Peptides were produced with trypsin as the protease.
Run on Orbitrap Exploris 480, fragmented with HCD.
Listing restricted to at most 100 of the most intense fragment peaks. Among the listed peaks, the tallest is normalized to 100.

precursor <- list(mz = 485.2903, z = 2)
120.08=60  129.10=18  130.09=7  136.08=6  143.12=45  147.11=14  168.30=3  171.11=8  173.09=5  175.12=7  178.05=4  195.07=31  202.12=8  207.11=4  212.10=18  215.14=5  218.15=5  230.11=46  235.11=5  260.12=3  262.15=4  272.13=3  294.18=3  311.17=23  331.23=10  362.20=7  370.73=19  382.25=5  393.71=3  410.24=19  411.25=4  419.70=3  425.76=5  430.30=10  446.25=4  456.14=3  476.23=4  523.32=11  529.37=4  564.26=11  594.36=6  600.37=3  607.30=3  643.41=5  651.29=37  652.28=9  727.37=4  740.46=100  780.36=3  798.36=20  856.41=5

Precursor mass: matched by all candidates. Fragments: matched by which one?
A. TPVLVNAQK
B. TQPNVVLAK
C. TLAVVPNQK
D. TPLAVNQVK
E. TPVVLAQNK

(B)

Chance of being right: 99%
What each peak is: y1-H2O 129.10, y1-NH3 130.09, y1 147.11, a2 202.12, b2-H2O 212.10, y2 218.15, b2 230.11, internal PNV 311.17, y3 331.23, y7²⁺ 370.73, internal PNVV 410.24, y4 430.30, internal PNVVL 523.32, y5 529.37, y6 643.41, y7 740.46